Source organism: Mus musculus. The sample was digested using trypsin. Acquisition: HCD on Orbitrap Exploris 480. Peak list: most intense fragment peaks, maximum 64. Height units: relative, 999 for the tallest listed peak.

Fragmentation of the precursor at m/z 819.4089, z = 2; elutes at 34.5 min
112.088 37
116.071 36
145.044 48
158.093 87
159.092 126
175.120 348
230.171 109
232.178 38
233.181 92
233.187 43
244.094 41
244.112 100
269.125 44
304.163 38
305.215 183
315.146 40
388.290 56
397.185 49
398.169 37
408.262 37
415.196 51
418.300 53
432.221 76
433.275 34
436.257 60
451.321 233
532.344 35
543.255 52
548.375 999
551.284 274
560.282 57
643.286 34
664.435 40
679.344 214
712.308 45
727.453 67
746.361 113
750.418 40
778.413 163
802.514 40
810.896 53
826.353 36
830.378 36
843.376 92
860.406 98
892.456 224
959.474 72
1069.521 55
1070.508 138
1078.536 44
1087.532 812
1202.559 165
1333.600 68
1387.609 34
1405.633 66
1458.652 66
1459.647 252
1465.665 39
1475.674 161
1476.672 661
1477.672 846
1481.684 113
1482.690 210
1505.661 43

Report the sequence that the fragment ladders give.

Since the precursor at m/z 819.4089 has charge 2+, its neutral mass is 1636.803 Da.

y series, C-terminal end first, starting from the mass of water plus a proton (19.018):
y1 175.120: +156.102 = R
y2 304.163: +129.043 = E
y3 432.221: +128.058 = Q
y4 560.282: +128.061 = Q
y5 746.361: +186.079 = W
y6 860.406: +114.045 = N
y7 959.474: +99.068 = V
y8 1087.532: +128.058 = Q
y9 1202.559: +115.027 = D
How far from the last y ion to MH+? 435.25 = M with the terminal +304.21

We read the b series from the N-terminus, starting from a proton (1.007):
b1 436.257: +435.250 = M with the terminal +304.21
b2 551.284: +115.027 = D
b3 679.344: +128.060 = Q
b4 778.413: +99.069 = V
b5 892.456: +114.043 = N
b6 1078.536: +186.080 = W

Spectrum assigned to [+304.2071]-MDQVNWQQER (calc. 1636.795 Da).

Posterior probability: 99%
Peaks accounted for: 112.088 [immonium R-NH3]; 158.093 [y1-NH3]; 159.092 [immonium W]; 175.120 [y1]; 304.163 [y2]; 305.215 [tag ion]; 408.262 [a1]; 415.196 [y3-NH3]; 432.221 [y3]; 436.257 [b1]; 543.255 [y4-NH3]; 551.284 [b2]; 560.282 [y4]; 679.344 [b3]; 746.361 [y5]; 750.418 [a4]; 778.413 [b4]; 810.896 [precursor-NH3++]; 843.376 [y6-NH3]; 860.406 [y6]; 892.456 [b5]; 959.474 [y7]; 1069.521 [y8-H2O]; 1070.508 [y8-NH3]; 1078.536 [b6]; 1087.532 [y8]; 1202.559 [y9]